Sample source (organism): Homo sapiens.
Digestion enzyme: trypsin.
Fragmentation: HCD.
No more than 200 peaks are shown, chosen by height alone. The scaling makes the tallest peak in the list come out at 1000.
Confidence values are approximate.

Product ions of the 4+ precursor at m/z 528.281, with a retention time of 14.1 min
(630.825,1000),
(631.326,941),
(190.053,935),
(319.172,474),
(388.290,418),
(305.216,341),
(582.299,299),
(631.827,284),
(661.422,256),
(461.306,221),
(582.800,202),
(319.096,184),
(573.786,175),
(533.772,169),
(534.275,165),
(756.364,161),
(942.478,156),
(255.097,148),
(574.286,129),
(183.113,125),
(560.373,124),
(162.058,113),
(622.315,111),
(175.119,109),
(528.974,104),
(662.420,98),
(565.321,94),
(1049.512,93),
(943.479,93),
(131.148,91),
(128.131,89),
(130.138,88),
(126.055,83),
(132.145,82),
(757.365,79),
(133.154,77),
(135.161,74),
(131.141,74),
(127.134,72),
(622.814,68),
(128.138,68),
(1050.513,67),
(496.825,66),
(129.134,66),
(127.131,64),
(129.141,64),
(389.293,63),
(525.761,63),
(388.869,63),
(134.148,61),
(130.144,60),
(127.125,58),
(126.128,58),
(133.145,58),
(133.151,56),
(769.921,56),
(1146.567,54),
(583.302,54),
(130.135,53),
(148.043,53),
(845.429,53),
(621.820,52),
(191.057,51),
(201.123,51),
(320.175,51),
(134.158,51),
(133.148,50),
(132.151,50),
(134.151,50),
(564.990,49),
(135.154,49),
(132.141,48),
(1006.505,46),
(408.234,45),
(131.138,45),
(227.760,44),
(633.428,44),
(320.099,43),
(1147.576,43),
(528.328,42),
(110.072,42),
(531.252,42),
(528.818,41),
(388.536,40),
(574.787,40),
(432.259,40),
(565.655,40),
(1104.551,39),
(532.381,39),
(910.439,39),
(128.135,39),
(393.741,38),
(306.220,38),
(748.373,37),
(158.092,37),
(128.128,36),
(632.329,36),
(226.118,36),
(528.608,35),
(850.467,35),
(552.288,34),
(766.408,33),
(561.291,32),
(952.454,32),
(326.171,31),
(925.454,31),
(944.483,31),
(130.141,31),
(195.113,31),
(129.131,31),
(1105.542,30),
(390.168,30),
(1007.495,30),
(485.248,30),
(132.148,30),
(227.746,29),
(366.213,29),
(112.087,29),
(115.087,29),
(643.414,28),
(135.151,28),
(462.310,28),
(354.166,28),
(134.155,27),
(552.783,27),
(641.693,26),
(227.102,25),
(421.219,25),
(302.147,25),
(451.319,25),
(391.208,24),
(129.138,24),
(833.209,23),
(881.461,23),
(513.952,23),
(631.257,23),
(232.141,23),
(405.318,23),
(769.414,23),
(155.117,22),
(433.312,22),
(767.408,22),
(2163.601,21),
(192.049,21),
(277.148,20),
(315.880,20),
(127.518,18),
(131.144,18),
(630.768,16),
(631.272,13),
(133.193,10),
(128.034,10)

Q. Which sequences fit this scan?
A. [Acetyl]-M[Oxidation]EVK[TMTpro]PPPGRPQPDSGR (confidence 0.99)

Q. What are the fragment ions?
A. 175.119 [y1], 232.141 [y2], 319.172 [y3], 531.252 [y5], 756.364 [y7], 485.248 [y9(2+)], 533.772 [y10(2+)], 582.299 [y11(2+)], 388.536 [y11(3+)], 630.825 [y12(2+)], 564.990 [y13(3+)], 190.053 [b1], 319.096 [b2], 850.467 [b4], 158.092 [y1-17], 302.147 [y3-17], 952.454 [y9-17], 1049.512 [y10-17], 1146.567 [y11-17], 573.786 [y11-17(2+)], 621.820 [y12-18(2+)], 622.315 [y12-17(2+)], 255.097 [b2-64], 354.166 [b3-64], 162.058 [a1], 390.168 [a3], 195.113 [internal-PP], 226.118 [internal-PQ], 408.234 [internal-PPGR], 532.381 [internal-VK[TMTpro]], 643.414 [internal-EVK[TMTpro]-18], 661.422 [internal-EVK[TMTpro]], 112.087 [immonium R-17], 305.216 [intact tag], 126.128 [reporter], 127.125 [reporter], 127.131 [reporter], 127.134 [reporter], 128.128 [reporter], 128.131 [reporter], 128.135 [reporter], 128.138 [reporter], 129.131 [reporter], 129.134 [reporter], 129.138 [reporter], 129.141 [reporter], 130.135 [reporter], 130.138 [reporter], 130.141 [reporter], 130.144 [reporter], 131.138 [reporter], 131.141 [reporter], 131.144 [reporter], 131.148 [reporter], 132.141 [reporter], 132.145 [reporter], 132.148 [reporter], 132.151 [reporter], 133.145 [reporter], 133.148 [reporter], 133.151 [reporter], 133.154 [reporter], 134.148 [reporter], 134.151 [reporter], 134.155 [reporter], 134.158 [reporter], 135.151 [reporter], 135.154 [reporter], 135.161 [reporter], 191.057 [b1 M+1], 306.220 [intact tag M+1], 320.099 [b2 M+1], 320.175 [y3 M+1], 534.275 [y10(2+) M+1], 565.321 [y13(3+) M+1], 565.655 [y13(3+) M+2], 574.286 [y11-17(2+) M+1], 574.787 [y11-17(2+) M+2], 582.800 [y11(2+) M+1], 583.302 [y11(2+) M+2], 622.814 [y12-17(2+) M+1], 631.326 [y12(2+) M+1], 631.827 [y12(2+) M+2], 632.329 [y12(2+) M+3], 662.420 [internal-EVK[TMTpro] M+1], 757.365 [y7 M+1], 1050.513 [y10-17 M+1], 1147.576 [y11-17 M+1]